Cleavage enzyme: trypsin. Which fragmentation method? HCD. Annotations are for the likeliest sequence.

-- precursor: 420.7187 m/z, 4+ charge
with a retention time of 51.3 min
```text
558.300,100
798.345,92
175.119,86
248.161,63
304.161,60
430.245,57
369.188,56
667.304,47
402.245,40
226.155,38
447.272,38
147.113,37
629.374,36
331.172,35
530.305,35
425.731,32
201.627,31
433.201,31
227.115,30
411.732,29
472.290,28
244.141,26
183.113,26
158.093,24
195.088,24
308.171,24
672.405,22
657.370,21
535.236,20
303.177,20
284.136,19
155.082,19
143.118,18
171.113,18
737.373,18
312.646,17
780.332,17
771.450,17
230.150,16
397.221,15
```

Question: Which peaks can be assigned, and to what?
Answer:
ion	m/z
y1 +R	175.119
y2 +E	304.161
y3 +E	433.201
y5 +SF	667.304
y6 +M	798.345
b2 +SR	244.141
b3 +S	331.172
b4 +V	430.245
b5 +Q	558.300
b6 +V	657.370
y1-17	158.093
y6-18	780.332
b2-17	227.115
a3	303.177
a4	402.245
a5	530.305
a6	629.374
int PK	226.155

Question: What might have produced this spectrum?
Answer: SRSVQVPKMSFEER (0.99)

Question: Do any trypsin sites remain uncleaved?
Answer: 2 missed, following R2 and K8.

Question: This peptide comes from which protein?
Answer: Serpin family A member 3 (SERPINA3, F6ZLR1), residues 286 to 299.